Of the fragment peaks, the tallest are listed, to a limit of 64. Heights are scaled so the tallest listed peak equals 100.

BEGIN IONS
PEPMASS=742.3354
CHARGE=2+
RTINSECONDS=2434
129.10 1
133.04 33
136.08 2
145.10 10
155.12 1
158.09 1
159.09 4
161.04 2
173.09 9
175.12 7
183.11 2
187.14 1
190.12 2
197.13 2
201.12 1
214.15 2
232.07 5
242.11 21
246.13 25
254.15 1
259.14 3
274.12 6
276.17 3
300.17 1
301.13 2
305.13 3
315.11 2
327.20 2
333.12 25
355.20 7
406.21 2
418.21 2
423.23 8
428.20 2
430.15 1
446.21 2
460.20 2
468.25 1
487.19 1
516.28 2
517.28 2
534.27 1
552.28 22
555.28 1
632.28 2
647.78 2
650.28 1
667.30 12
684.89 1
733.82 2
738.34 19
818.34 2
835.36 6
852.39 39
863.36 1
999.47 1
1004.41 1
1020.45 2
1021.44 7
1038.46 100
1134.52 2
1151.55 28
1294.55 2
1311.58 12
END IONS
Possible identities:
* TAC(cam)IWNADEFTR (99%)
Monoisotopic mass: 1482.6562 Da
Precursor error: +0.1 ppm
Explained intensity: 87%
Bonds covered: 10 of 11
Organism: Saccharomyces cerevisiae
Observed mass: 1482.656 Da
Stretches of unproven order: T1-A2
Peaks accounted for: 1038.46 y8, 852.39 y7, 133.04 immonium C(cam), 1151.55 y9, 333.12 b3, 246.13 internal C(cam)I-28, 552.28 y4, 738.34 y6, 1311.58 y10, 667.30 y5, 145.10 a2, 173.09 b2, 423.23 y3, 175.12 y1, 1021.44 y8-17, 274.12 internal C(cam)I, 835.36 y7-17, 232.07 internal AC(cam), 159.09 immonium W, 276.17 y2, 259.14 y2-17, 305.13 a3, 733.82 precursor-17^2+, 1020.45 y8-18, 460.20 internal C(cam)IW, 632.28 b5, 301.13 internal WN, 647.78 y10-17^2+, 1134.52 y9-17, 418.21 a4, 315.11 b3-18, 406.21 y3-17, 1294.55 y10-17, 446.21 b4, 428.20 b4-18, 534.27 y4-18, 430.15 internal NADE, 158.09 y1-17, 300.17 internal IW, 650.28 y5-17, 487.19 internal WNAD

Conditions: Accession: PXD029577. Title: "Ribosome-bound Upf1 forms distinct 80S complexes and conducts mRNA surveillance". The sample analysed here came from Saccharomyces cerevisiae. Sample details: method: Orbitrap Fusion Lumos, C-terminal FLAG tag dataset. Protein cleavage by trypsin.